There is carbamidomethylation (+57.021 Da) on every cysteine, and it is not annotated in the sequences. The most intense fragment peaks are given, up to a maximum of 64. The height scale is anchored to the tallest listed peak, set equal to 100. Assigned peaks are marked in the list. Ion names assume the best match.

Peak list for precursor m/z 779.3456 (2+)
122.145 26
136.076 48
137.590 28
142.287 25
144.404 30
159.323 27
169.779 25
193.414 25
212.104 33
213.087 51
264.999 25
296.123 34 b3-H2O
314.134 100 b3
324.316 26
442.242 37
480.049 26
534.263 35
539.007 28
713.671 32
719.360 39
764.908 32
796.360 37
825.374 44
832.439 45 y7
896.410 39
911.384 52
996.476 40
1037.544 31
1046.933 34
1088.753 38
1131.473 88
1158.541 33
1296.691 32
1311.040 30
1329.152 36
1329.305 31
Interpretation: DTPHDCQSVEEIK, toss-up
Observed mass: 1556.677 Da

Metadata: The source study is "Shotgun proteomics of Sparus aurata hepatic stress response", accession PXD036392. Biological source: Sparus aurata. Conditions of this sample: material: liver; trial: net handling; time: 45 days. Proteolysis was carried out with trypsin. Instrument of acquisition: Q Exactive.